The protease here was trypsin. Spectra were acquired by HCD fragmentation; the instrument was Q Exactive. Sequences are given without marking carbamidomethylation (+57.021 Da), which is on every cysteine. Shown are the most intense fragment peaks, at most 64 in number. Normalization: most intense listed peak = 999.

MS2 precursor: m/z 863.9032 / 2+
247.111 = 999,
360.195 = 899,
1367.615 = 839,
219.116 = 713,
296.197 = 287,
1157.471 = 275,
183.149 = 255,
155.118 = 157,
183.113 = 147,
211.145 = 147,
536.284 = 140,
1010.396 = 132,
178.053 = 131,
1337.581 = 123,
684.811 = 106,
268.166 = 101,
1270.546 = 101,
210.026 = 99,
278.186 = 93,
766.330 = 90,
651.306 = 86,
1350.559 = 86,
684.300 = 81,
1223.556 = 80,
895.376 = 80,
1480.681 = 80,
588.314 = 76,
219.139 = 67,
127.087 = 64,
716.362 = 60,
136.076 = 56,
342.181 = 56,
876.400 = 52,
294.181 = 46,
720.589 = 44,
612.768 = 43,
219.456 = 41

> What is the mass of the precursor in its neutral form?
It is 1725.792 Da, since (m/z − 1.00728) × 2 gives that value.

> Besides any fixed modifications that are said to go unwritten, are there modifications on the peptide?
Yes, it carries oxidation on M1.

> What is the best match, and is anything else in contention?
M(+15.99)VLPIFDEDDNQFK
Confidence: 99%

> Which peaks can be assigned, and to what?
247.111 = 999 [b2],
360.195 = 899 [b3],
1367.615 = 839 [y11],
219.116 = 713 [a2],
296.197 = 287 [b3-CH4SO],
1157.471 = 275 [y9],
183.149 = 255 [int(LP-CO)],
155.118 = 157 [unassigned],
183.113 = 147 [b2-CH4SO],
211.145 = 147 [int(LP)],
536.284 = 140 [y4],
1010.396 = 132 [y8],
178.053 = 131 [unassigned],
1337.581 = 123 [unassigned],
684.811 = 106 [unassigned],
268.166 = 101 [unassigned],
1270.546 = 101 [y10],
210.026 = 99 [unassigned],
278.186 = 93 [unassigned],
766.330 = 90 [y6],
651.306 = 86 [y5],
1350.559 = 86 [y11-NH3],
684.300 = 81 [y11²⁺],
1223.556 = 80 [unassigned],
895.376 = 80 [y7],
1480.681 = 80 [y12],
588.314 = 76 [unassigned],
219.139 = 67 [unassigned],
127.087 = 64 [unassigned],
716.362 = 60 [unassigned],
136.076 = 56 [unassigned],
342.181 = 56 [b3-H2O],
876.400 = 52 [unassigned],
294.181 = 46 [y2],
720.589 = 44 [unassigned],
612.768 = 43 [unassigned],
219.456 = 41 [unassigned]

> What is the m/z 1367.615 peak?
The peak at m/z 1367.615 is y11: the last 11 residues (PIFDEDDNQFK), charge 1+.

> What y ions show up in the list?
y2, y4, y5, y6, y7, y8, y9, y10, y11 and y12.

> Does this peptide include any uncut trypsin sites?
No.

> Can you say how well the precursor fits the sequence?
theoretical_mz=863.9033; error=-0.1 ppm.